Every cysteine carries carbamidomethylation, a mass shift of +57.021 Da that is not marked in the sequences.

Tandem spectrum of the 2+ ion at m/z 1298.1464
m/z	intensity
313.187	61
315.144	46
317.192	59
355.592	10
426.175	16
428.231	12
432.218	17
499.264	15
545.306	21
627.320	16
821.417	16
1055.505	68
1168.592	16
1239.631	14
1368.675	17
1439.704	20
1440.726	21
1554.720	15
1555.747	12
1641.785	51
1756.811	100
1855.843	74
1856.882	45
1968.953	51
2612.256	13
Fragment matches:
m/z 317.19: y3
m/z 432.22: y4
m/z 545.31: y5
m/z 821.42: y7
m/z 1055.51: y9
m/z 1168.59: y10
m/z 1239.63: y11
m/z 1368.68: y12
m/z 1439.70: y13
m/z 1554.72: y14
m/z 1641.79: y15
m/z 1756.81: y16
m/z 1855.84: y17
m/z 1968.95: y18
m/z 313.19: b3
m/z 499.26: b4
m/z 627.32: b5
m/z 315.14: internal QW
Proposed sequence: IAQWQLVDSN(+0.98)AEALSFFELDAAR (0.98)
PTMs: deamidation on N10; Molecular formula: C117H175N29O38; Mass error: +5.0 ppm; Protein: Soluble lytic murein transglycosylase SdpA (sdpA, A0A0H3C7P1); Residues: 89-111

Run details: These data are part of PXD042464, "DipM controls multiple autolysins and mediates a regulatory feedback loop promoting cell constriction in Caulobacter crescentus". The sample analysed here came from Caulobacter vibrioides. Sample conditions: strain: NA1000 derivative; material: cells; extract: anti-FLAG co-immunoprecipitation after formaldehyde crosslinking. The protease used was trypsin. Fragmentation: HCD; instrument: Q Exactive Plus.